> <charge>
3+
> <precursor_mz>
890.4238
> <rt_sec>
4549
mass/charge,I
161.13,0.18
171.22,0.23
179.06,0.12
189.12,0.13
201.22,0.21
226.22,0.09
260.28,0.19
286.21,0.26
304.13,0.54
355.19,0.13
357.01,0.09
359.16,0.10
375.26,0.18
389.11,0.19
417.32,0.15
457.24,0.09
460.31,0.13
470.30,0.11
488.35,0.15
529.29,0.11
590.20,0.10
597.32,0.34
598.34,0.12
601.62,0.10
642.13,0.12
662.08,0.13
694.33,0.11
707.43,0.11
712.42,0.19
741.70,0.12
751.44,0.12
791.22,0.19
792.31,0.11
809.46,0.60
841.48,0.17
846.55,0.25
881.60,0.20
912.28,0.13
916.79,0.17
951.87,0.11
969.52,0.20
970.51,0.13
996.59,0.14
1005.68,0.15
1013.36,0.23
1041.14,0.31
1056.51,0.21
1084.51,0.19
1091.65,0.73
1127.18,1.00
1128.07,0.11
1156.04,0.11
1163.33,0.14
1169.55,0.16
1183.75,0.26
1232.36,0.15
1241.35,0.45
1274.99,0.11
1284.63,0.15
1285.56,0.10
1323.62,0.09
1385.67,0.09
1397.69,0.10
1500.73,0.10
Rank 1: STDIATAC(cam)EHSVLDLSC(cam)PDHTVIK (very strong)
Elemental formula: C111H181N31O41S2; Calculated monoisotopic mass: 2668.2473 Da; Explained intensity: 60%; Order taken from the database: S1-T2, C8-V12, I23-K24
Explained peaks:
m/z 260.28: y(2)
m/z 359.16: y(3)
m/z 460.31: y(4)
m/z 597.32: y(5)
m/z 712.42: y(6)
m/z 809.46: y(7)
m/z 969.52: y(8)
m/z 1056.51: y(9)
m/z 1169.55: y(10)
m/z 1284.63: y(11)
m/z 1397.69: y(12)
m/z 1005.68: y(17)++
m/z 1041.14: y(18)++
m/z 1091.65: y(19)++
m/z 1127.18: y(20)++
m/z 1183.75: y(21)++
m/z 1241.35: y(22)++
m/z 189.12: b(2)
m/z 304.13: b(3)
m/z 417.32: b(4)
m/z 488.35: b(5)
m/z 1385.67: b(13)
m/z 1500.73: b(14)
m/z 1156.04: b(21)++
m/z 996.59: y(17)-H2O++
m/z 470.30: b(5)-H2O
m/z 161.13: a(2)
m/z 694.33: y(6)-H2O or y(18)+++
m/z 598.34: y(5) isotope
m/z 970.51: y(8) isotope
m/z 1285.56: y(11) isotope

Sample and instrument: The analysed material came from Danio rerio. Recorded for this sample: material: extracellular vesicles. Proteolysis: trypsin. For these measurements the instrument was LTQ Orbitrap and fragmentation was done by HCD. MS2 resolution: low (0.5 m/z tolerance).